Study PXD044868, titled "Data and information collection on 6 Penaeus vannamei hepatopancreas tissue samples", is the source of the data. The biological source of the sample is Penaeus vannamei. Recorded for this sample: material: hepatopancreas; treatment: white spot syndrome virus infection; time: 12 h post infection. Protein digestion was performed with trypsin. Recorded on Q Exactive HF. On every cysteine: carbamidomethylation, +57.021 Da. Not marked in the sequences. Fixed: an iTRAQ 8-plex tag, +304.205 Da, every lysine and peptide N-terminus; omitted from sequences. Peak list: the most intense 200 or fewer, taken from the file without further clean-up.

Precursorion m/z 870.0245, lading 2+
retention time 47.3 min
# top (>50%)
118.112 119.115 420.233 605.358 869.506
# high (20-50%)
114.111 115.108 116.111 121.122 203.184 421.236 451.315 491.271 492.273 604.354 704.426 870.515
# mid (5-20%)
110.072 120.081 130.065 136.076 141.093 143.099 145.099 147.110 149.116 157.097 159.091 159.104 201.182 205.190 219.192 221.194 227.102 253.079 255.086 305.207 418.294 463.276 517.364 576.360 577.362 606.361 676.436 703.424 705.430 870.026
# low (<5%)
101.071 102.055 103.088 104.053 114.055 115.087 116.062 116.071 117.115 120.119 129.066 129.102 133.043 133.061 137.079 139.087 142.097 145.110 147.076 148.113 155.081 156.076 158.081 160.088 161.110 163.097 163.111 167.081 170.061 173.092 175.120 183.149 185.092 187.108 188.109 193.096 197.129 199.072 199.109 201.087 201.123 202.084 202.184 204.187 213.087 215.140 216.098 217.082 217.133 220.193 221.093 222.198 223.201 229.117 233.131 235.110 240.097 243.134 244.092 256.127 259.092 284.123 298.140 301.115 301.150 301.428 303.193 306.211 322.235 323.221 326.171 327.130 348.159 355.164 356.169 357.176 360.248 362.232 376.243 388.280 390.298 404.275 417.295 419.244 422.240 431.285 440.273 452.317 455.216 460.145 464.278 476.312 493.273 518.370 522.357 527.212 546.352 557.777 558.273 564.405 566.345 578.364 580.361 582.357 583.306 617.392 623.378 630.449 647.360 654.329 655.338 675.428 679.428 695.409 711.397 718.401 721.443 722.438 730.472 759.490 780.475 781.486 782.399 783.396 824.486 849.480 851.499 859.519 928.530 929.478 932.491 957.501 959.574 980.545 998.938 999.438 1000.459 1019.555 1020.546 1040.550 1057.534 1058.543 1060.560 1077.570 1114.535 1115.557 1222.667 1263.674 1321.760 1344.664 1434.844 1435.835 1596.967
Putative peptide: LVIEAESLEK
ID confidence: 0.90
Elemental formula: C64[13C]14H135N17[15N]2O24
Calculated monoisotopic mass: 1738.0338 Da
Explained intensity: 24%
Bonds covered: 7 of 9
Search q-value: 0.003
Protein match: Phosphoinositide phospholipase C (C7M84_022170, A0A423U7G9)
Protein's organism: Penaeus vannamei
Measured neutral mass: 1738.034 Da
Stretches of unproven order: A5-E6, S7-L8
Annotated peaks: 451.32: y1; 580.36: y2; 780.48: y4; 980.55: y6; 1222.67: y8; 1321.76: y9; 418.29: b1; 517.36: b2; 630.45: b3; 759.49: b4; 959.57: b6; 675.43: y3-H2O; 390.30: a1; 870.03: parent^2+; 102.06: Imm-E; 114.11: reporter; 115.11: reporter; 116.11: reporter; 117.12: reporter; 118.11: reporter; 119.12: reporter; 120.12: reporter; 121.12: reporter; 452.32: y1 isotope; 518.37: b2 isotope